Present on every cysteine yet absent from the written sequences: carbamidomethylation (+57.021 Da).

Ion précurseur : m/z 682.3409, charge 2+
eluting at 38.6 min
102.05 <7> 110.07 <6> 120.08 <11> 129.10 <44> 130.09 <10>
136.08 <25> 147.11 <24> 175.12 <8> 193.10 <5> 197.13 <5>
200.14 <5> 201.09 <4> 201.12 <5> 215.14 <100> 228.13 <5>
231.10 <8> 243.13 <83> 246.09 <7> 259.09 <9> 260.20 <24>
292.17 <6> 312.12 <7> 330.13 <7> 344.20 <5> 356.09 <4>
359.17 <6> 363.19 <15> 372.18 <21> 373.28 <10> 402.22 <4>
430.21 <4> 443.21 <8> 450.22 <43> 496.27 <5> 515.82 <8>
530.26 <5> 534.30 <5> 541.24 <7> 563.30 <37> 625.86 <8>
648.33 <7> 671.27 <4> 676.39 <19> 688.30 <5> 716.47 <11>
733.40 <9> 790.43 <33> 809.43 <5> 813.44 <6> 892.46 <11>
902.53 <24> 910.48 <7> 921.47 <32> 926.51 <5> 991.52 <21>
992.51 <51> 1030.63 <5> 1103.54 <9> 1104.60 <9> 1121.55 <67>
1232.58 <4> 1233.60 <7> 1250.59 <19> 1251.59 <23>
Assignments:
  215.14 a2
  243.13 b2
  1121.55 y10
  992.51 y9
  129.10 y1-H2O
  450.22 y4
  563.30 y5
  790.43 y7
  921.47 y8
  147.11 y1
  1251.59 y11+i
  372.18 b3
  676.39 y6
  1250.59 y11
  363.19 y3
  130.09 y1-NH3
  1103.54 y10-H2O
  259.09 int EE
  231.10 int EE-CO
  443.21 b4
  102.05 E immonium
  246.09 int MN
  312.12 int EEA-H2O
  330.13 int EEA
  359.17 int MNI
  688.30 b6
  228.13 int NI
  201.12 int LS
  200.14 int NI-CO
  430.21 int AMNI
  1232.58 y11-H2O
  671.27 b6-NH3
  201.09 int EA
Best hit: IEEAMNILSSEK
Assignment confidence: 0.99
Runners-up: n/a
Modifications: none | Molecular formula: C57H98N14O22S | Calculated mass: 1362.6701 Da | Precursor mass error: -2.1 ppm | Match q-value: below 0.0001 | Order not shown by the fragments: S10-E11
Probably mixed in: IGYKGEPFVILK (2+), giving y2 260.20, y3 373.28, b6 648.33, y6 716.47, b8 892.46, y8 902.53, b9 991.52, y9 1030.63, b10 1104.60

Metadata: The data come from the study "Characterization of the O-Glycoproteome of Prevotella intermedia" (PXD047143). The sample was sourced from Prevotella intermedia ATCC 25611 = DSM 20706. Sample conditions: strain: ATCC 25611. Proteolytic enzyme: trypsin. Spectrometer: Orbitrap Fusion Lumos.